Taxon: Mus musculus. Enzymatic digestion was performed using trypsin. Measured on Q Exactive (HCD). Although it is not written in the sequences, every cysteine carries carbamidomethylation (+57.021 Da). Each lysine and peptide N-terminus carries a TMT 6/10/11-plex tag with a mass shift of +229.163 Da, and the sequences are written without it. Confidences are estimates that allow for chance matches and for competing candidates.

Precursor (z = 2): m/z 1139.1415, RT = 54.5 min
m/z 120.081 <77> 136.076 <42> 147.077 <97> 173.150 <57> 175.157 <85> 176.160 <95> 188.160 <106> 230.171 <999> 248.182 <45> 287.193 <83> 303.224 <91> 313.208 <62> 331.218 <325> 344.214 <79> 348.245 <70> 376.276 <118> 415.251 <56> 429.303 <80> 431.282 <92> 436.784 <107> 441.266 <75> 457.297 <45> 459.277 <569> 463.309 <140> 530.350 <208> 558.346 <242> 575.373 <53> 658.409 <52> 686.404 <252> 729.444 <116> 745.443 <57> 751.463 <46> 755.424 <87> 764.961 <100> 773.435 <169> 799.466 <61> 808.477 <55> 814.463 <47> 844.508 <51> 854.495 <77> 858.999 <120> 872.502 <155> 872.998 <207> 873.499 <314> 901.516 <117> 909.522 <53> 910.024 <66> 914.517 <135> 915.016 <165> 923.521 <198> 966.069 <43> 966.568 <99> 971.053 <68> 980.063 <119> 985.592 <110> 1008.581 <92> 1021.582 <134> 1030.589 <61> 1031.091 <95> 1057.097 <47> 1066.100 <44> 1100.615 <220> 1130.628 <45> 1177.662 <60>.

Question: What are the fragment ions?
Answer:
y1: 147.077
y9: 1177.662
b1: 331.218
b2: 459.277
b3: 558.346
b4: 686.404
b5: 773.435
b6: 872.502
b7: 985.592
b8: 1100.615
b9++: 729.444
b10++: 764.961
b11++: 808.477
b12++: 872.998
b13++: 923.521
b14++: 980.063
b15++: 1030.589
b16++: 1066.100
b2-H2O: 441.266
b5-H2O: 755.424
b6-H2O: 854.495
b11-H2O++: 799.466
b13-H2O++: 914.517
b13-NH3++: 915.016
b14-H2O++: 971.053
b15-H2O++: 1021.582
b16-H2O++: 1057.097
a1: 303.224
a2: 431.282
a3: 530.350
a4: 658.409
a5: 745.443
a6: 844.508
p-NH3++: 1130.628
internal-KA: 429.303
whole tag: 230.171
b12++ 13C: 873.499
b15++ 13C: 1031.091

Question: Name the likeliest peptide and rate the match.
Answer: TQVQSVIDKASETLTAQ (prob. 0.99)

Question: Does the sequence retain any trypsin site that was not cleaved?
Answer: 1 found, after K9.

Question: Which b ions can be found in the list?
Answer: b1, b2, b3, b4, b5, b6, b7, b8, b9, b10, b11, b12, b13, b14, b15 and b16.